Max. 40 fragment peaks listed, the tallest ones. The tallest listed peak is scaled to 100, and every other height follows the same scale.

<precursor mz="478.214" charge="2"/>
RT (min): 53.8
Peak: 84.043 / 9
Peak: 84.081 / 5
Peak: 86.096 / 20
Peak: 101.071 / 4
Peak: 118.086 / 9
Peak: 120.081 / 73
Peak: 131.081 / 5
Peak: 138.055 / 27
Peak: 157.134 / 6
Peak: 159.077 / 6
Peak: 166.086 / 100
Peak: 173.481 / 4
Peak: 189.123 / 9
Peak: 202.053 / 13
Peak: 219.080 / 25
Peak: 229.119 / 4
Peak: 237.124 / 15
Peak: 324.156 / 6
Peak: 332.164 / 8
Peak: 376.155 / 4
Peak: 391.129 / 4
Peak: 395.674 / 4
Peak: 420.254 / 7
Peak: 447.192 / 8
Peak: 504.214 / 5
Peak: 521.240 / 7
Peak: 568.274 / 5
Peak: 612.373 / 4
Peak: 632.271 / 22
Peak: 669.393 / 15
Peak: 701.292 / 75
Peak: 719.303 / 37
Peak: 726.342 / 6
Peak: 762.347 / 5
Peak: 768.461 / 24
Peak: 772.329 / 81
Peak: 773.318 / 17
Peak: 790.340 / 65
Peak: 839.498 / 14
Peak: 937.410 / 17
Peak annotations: 166.09 [y1 +F], 237.12 [y2 +A], 324.16 [y3 +S], 219.08 [b2 +AM(+15.99)], 332.16 [b3 +I], 447.19 [b4 +D], 504.21 [b5 +G], 632.27 [b6 +Q], 719.30 [b7 +S], 790.34 [b8 +A], 568.27 [b6-CH4SO], 701.29 [b7-H2O], 726.34 [b8-CH4SO], 772.33 [b8-H2O], 773.32 [b8-NH3], 762.35 [a8], 131.08 [int. SA-CO], 159.08 [int. SA], 229.12 [int. ID], 376.16 [int. M(+15.99)ID], 86.10 [immonium L/I], 101.07 [immonium Q], 120.08 [immonium F]
Suggested sequence: AM(+15.99)IDGQSAF
Certainty: 99%
Share of listed intensity explained: 77%; Bonds covered: 7 of 8; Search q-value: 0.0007; Neutral mass: 954.413 Da

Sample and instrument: The sample was prepared from Homo sapiens. Experimental condition: run type: fraction series; strain: SK-N-MC expressing HLA-A*02:01; material: cells; health: Ewing sarcoma; treatment: untreated; extract: HLA class I peptides (bb7.2 immunoprecipitation); fraction: 8. The peptides were measured without protease digestion. MS instrument: Orbitrap Fusion.